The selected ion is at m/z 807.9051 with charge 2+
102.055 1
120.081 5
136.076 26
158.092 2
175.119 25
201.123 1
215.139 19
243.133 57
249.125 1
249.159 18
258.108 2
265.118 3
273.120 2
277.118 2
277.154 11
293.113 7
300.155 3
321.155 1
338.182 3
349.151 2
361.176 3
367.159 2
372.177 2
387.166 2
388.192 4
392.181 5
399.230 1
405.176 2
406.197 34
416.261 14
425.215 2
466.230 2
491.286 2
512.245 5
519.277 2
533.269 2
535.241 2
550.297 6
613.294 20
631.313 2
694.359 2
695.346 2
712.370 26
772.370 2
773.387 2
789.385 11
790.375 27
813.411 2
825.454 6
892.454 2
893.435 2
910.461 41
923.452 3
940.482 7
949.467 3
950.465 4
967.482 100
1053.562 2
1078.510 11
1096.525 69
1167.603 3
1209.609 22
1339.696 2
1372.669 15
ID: LEYLEGPTVTSSYR (prob. 99%)
Molecular formula: C72H111N17O25
Monoisotopic mass: 1613.7937 Da
Matched intensity: 77%
Bond coverage: 11 of 13
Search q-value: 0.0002
Observed mass: 1613.796 Da
Labelled peaks: 175.12 y1, 338.18 y2, 425.22 y3, 512.25 y4, 613.29 y5, 813.41 y7, 910.46 y8, 967.48 y9, 1096.53 y10, 1209.61 y11, 1372.67 y12, 243.13 b2, 406.20 b3, 519.28 b4, 158.09 y1-NH3, 321.16 y2-NH3, 892.45 y8-H2O, 893.44 y8-NH3, 949.47 y9-H2O, 950.47 y9-NH3, 1078.51 y10-H2O, 215.14 a2, 491.29 a4, 201.12 internal TV, 249.16 internal YL-CO, 265.12 internal EY-CO, 277.15 internal YL, 293.11 internal EY, 300.16 internal LEG, 535.24 internal EYLE, 102.06 immonium E, 136.08 immonium Y

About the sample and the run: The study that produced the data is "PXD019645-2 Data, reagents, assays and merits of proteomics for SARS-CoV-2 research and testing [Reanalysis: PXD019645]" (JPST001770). Proteins were subjected to digestion with trypsin. The instrument in this experiment was Orbitrap Fusion Lumos.